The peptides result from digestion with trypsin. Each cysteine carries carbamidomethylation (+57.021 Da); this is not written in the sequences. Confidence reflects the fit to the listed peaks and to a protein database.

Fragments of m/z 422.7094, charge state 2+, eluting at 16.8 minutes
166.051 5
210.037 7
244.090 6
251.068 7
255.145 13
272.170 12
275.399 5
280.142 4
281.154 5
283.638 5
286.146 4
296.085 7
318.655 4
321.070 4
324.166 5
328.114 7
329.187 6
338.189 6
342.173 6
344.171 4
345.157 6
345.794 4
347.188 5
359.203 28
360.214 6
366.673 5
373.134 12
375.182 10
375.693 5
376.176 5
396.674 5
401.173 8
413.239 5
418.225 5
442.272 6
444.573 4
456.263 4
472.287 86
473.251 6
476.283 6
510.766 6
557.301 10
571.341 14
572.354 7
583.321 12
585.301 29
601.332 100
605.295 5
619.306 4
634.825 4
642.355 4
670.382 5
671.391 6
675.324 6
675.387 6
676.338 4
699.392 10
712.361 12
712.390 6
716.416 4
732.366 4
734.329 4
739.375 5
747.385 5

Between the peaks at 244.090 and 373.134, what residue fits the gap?
The two peaks differ by 129.044; this matches glutamate (E), residue mass 129.043.

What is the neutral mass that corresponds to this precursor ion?
It comes to 843.404 Da, via (m/z − 1.00728) × 2.

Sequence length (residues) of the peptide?
7 residues in total.

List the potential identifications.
{"DQELSPR": "strong"}

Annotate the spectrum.
mz,ion
244.090,b2
255.145,y2-17
272.170,y2
342.173,y3-17
359.203,y3
373.134,b3
472.287,y4
583.321,y5-18
601.332,y5
712.361,y6-17

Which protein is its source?
NADH dehydrogenase [ubiquinone] 1 beta subcomplex subunit 6 (NDUFB6, O95139), residues 25 to 31.

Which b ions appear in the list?
b2 and b3.

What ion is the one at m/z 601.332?
For m/z 601.332, the assignment is y5: the last 5 residues (ELSPR), charge 1+.

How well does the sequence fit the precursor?
Expected m/z 422.7116; deviation -5.2 ppm.